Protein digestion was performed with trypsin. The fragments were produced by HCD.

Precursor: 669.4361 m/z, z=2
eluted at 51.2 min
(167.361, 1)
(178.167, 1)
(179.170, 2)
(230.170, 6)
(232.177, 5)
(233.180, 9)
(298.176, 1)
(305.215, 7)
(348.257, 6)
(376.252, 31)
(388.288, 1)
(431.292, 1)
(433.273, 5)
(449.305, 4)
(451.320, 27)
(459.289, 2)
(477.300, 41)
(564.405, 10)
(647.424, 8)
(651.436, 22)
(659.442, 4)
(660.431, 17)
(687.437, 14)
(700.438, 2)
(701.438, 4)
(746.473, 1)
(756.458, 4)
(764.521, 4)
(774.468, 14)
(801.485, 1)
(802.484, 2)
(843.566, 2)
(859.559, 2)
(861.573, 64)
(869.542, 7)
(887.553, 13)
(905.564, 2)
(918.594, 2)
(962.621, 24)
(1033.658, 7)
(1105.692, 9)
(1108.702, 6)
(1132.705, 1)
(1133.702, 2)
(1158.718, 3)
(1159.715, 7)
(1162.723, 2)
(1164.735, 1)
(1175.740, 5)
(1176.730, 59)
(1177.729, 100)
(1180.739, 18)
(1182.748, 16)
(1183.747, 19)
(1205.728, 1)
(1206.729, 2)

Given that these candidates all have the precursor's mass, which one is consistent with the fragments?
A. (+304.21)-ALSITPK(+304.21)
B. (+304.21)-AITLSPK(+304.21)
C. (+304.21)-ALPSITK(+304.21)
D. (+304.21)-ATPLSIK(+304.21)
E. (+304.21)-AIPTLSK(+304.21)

Candidate D, (+304.21)-ATPLSIK(+304.21).

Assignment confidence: 0.99
Fragment matches:
451.320  y1
564.405  y2
651.436  y3
764.521  y4
861.573  y5
431.292  y5 2+
962.621  y6
376.252  b1
477.300  b2
687.437  b4
774.468  b5
887.553  b6
843.566  y5-H2O
459.289  b2-H2O
756.458  b5-H2O
869.542  b6-H2O
348.257  a1
449.305  a2
659.442  a4
746.473  a5
859.559  a6
660.431  parent-H2O 2+
298.176  internal PLS
305.215  whole tag